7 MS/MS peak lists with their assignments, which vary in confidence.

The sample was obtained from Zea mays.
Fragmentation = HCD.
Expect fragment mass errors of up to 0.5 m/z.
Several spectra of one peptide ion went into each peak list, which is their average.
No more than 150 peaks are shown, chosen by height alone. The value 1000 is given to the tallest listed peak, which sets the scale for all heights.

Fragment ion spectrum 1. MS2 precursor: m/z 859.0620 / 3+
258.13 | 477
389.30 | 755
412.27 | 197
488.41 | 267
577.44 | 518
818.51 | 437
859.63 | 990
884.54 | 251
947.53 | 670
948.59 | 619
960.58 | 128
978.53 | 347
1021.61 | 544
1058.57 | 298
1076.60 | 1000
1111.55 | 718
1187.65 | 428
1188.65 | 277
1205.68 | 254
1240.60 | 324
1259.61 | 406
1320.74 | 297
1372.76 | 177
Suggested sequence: EASTLHDELDM[Oxidation]LQEENESVLEK [good, 90%]
Backbone bonds with an ion: 6 of 21
Fragment matches:
389.30 y3
488.41 y4
818.51 y7
947.53 y8
978.53 b9-18
1058.57 y9-18
1076.60 y9
1111.55 b10
1187.65 y10-17 or y20^2+
1240.60 b11-18

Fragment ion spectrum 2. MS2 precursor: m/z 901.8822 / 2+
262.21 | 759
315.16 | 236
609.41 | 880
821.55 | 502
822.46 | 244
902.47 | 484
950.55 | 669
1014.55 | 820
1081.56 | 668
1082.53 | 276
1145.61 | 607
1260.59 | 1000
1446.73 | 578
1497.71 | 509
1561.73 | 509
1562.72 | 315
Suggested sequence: AAVDGEDMEM[Oxidation]ESLFSR [good, 85%]
Backbone bonds with an ion: 7 of 15
Fragment matches:
262.21 y2
609.41 y5
1014.55 y8
1145.61 y9
1260.59 y10
1446.73 y12
1561.73 y13
1562.72 y13 isotope

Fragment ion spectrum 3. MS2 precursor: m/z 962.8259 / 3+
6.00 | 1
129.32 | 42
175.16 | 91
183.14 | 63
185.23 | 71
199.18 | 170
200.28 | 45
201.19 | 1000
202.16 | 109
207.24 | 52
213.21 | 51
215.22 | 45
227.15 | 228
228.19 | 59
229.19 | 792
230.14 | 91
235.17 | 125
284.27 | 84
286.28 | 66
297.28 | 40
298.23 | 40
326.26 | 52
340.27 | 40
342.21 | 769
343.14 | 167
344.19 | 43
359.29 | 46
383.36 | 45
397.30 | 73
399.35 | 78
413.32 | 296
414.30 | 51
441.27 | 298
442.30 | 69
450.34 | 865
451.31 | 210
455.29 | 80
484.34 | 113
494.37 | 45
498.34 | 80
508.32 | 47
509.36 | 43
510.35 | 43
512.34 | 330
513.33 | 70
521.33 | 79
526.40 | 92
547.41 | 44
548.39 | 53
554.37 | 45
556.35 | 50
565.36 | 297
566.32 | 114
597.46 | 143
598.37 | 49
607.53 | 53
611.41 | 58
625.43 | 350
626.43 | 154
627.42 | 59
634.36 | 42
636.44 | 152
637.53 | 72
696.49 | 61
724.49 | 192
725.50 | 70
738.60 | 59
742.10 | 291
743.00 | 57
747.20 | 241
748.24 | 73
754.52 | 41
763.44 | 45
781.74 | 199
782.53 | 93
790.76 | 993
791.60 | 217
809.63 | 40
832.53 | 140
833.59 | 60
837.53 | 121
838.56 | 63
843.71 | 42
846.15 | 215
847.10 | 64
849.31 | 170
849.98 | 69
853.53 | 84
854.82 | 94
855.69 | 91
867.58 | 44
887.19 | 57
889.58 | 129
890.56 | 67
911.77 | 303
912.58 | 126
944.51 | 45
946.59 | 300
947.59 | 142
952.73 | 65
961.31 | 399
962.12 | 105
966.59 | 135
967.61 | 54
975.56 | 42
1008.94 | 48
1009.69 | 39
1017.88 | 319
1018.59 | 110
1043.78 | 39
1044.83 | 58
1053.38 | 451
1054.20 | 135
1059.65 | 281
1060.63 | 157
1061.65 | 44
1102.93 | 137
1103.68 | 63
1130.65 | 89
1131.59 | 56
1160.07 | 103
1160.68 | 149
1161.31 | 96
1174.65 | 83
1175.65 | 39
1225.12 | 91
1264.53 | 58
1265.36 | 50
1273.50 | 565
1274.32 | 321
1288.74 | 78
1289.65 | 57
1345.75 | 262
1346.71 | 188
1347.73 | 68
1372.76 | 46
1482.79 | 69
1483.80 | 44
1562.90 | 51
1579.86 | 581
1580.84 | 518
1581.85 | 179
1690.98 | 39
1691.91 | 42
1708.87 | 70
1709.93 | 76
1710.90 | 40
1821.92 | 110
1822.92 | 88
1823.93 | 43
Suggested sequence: DLLPEDVALVLEPHGNDLGGPVAN[Deamidated]GFAR [firm, 99%]
Backbone bonds with an ion: 22 of 27
Fragment matches:
175.16 y1
201.19 a2
229.19 b2
342.21 b3
450.34 y4
451.31 y4 isotope
547.41 y5-18
565.36 y5
566.32 y5 isotope
636.44 y6
637.53 y6 isotope
742.10 y15^2+
754.52 a7
790.76 y16^2+
832.53 y8
833.59 y8 isotope
846.15 y17-18^2+
849.31 y25^3+
853.53 b8
854.82 y17^2+
889.58 y9
890.56 y9 isotope
911.77 y18^2+
946.59 y10
947.59 y10 isotope
966.59 b9
967.61 b9 isotope
1017.88 y20^2+
1053.38 y21^2+
1059.65 y11
1060.63 y11 isotope
1102.93 y22^2+
1160.07 y23^2+
1174.65 y12
1175.65 y12 isotope
1273.50 y25^2+
1288.74 y13
1289.65 y13 isotope
1345.75 y14
1346.71 y14 isotope
1482.79 y15
1483.80 y15 isotope
1579.86 y16
1580.84 y16 isotope
1708.87 y17
1709.93 y17 isotope
1821.92 y18
1822.92 y18 isotope

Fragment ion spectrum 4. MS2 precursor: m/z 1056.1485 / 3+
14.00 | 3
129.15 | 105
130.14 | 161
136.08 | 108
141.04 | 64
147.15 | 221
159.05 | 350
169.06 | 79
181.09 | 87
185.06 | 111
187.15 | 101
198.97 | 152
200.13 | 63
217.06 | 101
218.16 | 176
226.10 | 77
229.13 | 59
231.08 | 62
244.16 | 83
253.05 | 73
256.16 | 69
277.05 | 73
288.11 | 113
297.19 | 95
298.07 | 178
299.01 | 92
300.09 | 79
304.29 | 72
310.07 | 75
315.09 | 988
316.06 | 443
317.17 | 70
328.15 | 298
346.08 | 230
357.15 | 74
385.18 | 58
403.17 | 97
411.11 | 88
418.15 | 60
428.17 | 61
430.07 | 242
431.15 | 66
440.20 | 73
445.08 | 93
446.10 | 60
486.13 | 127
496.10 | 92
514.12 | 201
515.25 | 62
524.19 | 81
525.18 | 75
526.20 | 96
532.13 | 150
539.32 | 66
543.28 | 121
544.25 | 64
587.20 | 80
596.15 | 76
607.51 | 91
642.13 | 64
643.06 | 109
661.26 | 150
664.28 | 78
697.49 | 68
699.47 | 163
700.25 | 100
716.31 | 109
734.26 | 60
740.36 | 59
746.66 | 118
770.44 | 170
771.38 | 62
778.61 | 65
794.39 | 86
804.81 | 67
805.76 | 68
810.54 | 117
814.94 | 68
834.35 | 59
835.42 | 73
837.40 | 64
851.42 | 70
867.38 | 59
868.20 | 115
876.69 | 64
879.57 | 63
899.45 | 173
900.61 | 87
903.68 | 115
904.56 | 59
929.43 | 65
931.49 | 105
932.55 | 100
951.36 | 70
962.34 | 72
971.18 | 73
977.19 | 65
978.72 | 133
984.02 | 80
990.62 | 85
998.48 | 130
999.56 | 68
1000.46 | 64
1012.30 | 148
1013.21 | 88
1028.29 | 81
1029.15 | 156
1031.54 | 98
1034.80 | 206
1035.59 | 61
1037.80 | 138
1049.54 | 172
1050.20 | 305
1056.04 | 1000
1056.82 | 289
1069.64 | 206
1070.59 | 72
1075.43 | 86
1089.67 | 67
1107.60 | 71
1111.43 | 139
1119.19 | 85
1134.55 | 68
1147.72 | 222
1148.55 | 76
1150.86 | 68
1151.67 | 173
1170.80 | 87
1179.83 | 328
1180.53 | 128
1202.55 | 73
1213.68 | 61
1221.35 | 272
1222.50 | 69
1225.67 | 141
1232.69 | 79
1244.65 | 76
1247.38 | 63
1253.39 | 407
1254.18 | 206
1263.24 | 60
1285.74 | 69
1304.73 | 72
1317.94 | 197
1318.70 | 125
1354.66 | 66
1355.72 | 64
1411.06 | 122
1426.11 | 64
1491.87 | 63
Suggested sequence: ESEWEFGYN[Deamidated]AM[Oxidation]ADKHENLVEAGVIDPAK [good, 95%]; alternatively ESEWEFGYNAM[Oxidation]ADKHEN[Deamidated]LVEAGVIDPAK [speculative, 5%]
The peaks do not settle the modification site.
Backbone bonds with an ion: 23 of 27
Fragment matches (top candidate):
136.08 immonium Y
147.15 y1
159.05 immonium W
198.97 b2-18
217.06 b2
218.16 y2
297.19 y3-18
315.09 y3
328.15 b3-18
346.08 b3
430.07 y4
431.15 y4 isotope
514.12 b4-18
515.25 b4-18 isotope
532.13 b4
543.28 y5
661.26 b5
699.47 y7
746.66 y14^2+
770.44 y8
771.38 y8 isotope
810.54 y15^2+
868.20 y16^2+
899.45 y9
900.61 y9 isotope
903.68 y17^2+
977.19 y18^2+
998.48 y10
999.56 y10 isotope
1028.29 b8 or b17^2+
1050.20 p-18^3+
1134.55 b19^2+
1151.67 y21^2+
1179.83 y22^2+
1225.67 y12
1253.39 y23^2+
1263.24 b22^2+
1354.66 y13
1355.72 y13 isotope
1411.06 y25^2+
1491.87 y14

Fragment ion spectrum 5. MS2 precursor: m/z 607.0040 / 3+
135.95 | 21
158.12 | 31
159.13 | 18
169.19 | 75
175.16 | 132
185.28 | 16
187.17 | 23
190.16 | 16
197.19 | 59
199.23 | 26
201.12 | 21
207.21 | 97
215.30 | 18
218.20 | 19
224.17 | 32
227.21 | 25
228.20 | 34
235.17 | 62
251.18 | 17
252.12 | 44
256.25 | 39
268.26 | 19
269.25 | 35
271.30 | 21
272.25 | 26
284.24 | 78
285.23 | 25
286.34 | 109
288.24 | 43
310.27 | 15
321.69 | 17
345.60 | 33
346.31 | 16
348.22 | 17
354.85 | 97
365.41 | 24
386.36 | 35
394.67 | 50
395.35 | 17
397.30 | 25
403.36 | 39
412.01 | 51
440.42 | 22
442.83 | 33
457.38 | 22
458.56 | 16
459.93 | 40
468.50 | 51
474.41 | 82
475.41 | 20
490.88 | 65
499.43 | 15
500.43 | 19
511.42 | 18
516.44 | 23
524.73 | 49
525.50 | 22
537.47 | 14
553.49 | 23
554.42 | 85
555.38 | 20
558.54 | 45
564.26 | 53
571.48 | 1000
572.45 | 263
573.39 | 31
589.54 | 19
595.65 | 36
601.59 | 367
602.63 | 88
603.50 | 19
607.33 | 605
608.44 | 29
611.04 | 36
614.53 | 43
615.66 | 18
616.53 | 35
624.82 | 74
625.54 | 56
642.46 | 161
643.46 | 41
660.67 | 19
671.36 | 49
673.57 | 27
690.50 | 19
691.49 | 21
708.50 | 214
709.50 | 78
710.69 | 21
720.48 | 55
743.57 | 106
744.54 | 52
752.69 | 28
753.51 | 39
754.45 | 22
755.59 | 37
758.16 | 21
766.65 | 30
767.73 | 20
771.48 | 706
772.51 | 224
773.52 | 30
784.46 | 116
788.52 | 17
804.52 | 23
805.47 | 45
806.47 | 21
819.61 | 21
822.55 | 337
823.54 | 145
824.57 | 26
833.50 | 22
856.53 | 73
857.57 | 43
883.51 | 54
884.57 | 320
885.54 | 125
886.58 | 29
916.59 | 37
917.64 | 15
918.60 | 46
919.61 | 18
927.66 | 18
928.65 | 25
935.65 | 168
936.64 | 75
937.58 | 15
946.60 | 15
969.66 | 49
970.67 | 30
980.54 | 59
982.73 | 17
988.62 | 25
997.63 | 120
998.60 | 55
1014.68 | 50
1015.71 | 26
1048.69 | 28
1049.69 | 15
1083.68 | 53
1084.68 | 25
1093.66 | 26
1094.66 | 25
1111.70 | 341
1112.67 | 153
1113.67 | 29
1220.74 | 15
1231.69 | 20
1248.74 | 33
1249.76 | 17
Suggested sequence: ERLTAAEILNHPWIR [firm, 99%]
Backbone bonds with an ion: 8 of 14
Fragment matches:
175.16 y1
269.25 b2-17
271.30 y2-17
288.24 y2
354.85 y5^2+
442.83 b8^2+
457.38 y3-17
474.41 y3
475.41 y3 isotope
554.42 b5-17 or y4-17
571.48 y4 or b5
642.46 b6
643.46 b6 isotope
691.49 y5-17
708.50 y5
709.50 y5 isotope
771.48 b7
772.51 b7 isotope
804.52 y6-18
822.55 y6
823.54 y6 isotope
884.57 b8
885.54 b8 isotope
935.65 y7
936.64 y7 isotope
997.63 b9
998.60 b9 isotope
1048.69 y8
1049.69 y8 isotope
1111.70 b10
1112.67 b10 isotope

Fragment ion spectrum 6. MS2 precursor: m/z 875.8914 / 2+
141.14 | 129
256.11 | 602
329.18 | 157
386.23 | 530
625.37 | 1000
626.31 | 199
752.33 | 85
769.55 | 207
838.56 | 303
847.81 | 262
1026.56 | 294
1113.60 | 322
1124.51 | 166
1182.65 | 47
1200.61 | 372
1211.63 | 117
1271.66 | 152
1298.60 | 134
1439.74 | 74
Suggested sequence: AAAPAASSSTSGS[Phospho]PAAGGPR [tentative, 50%]; alternatively AAAPAASSSTS[Phospho]GSPAAGGPR [speculative, 25%]; alternatively AAAPAASSS[Phospho]TSGSPAAGGPR [speculative, 10%]
The peaks do not settle the modification site.
Fragment matches (top candidate):
329.18 y3
386.23 y4
625.37 y7
626.31 y7 isotope
769.55 y17^2+
838.56 y10-98
1026.56 y12-98
1113.60 y13-98
1124.51 y12
1200.61 y14-98
1211.63 y13
1271.66 y15-98
1298.60 y14
1439.74 y17-98

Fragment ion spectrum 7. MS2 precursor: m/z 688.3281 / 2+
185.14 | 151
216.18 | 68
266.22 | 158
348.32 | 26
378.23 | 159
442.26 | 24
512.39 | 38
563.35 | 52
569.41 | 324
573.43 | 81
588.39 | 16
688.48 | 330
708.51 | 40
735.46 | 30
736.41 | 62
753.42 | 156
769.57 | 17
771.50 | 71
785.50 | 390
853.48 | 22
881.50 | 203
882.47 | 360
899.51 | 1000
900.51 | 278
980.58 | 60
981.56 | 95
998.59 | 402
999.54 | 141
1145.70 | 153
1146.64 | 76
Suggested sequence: ETFVNTDGDLHK [firm, 99%]
Backbone bonds with an ion: 6 of 11
Fragment matches:
266.22 y2-18
378.23 b3
512.39 y4
563.35 a5
569.41 y5
573.43 b5-18 or y10^2+
785.50 y7
881.50 y8-18
882.47 y8-17
899.51 y8
900.51 y8 isotope
980.58 y9-18
981.56 y9-17
998.59 y9
999.54 y9 isotope
1145.70 y10
1146.64 y10 isotope